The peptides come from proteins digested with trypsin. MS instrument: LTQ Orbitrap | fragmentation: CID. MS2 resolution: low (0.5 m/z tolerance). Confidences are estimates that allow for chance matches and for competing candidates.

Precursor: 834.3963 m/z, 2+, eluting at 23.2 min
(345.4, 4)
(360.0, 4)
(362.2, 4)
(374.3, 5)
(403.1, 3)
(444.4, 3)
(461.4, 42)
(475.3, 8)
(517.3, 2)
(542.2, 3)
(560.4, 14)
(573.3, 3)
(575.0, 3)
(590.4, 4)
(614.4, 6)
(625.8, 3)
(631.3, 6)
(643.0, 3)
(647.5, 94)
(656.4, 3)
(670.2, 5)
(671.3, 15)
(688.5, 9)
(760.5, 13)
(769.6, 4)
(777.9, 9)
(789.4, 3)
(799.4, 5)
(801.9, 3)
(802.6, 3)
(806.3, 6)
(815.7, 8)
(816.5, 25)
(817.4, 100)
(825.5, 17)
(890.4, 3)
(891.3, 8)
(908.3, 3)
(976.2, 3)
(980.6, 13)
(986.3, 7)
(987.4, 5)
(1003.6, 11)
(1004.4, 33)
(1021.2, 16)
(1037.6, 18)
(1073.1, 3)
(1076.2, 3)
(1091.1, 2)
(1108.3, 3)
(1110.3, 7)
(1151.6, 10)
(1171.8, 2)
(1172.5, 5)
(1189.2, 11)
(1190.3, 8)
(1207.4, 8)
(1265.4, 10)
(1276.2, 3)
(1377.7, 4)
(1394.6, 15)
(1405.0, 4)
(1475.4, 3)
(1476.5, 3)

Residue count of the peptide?
It has 15 residues.

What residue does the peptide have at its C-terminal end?
Arginine (R).

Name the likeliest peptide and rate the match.
IC(cam)ENNGYGISVSQAR
Chance of being right: 0.99

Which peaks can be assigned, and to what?
y3 (374.3), b3 (403.1), y4-NH3 (444.4), y4 (461.4), b4 (517.3), y5-H2O (542.2), y5 (560.4), b5-NH3 (614.4), b5 (631.3), y6 (647.5), b6-H2O (670.2), b6-NH3 (671.3), b6 (688.5), y7 (760.5), y14++ (777.9), y8-H2O (799.4), y8 (817.4), p-H2O++ (825.5), b8-H2O (890.4), b8-NH3 (891.3), b8 (908.3), y9 (980.6), b9-H2O (1003.6), b9-NH3 (1004.4), b9 (1021.2), y10 (1037.6), b10 (1108.3), y11 (1151.6), b11 (1207.4), y12 (1265.4), y13-NH3 (1377.7), y13 (1394.6)

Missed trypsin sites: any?
It has none.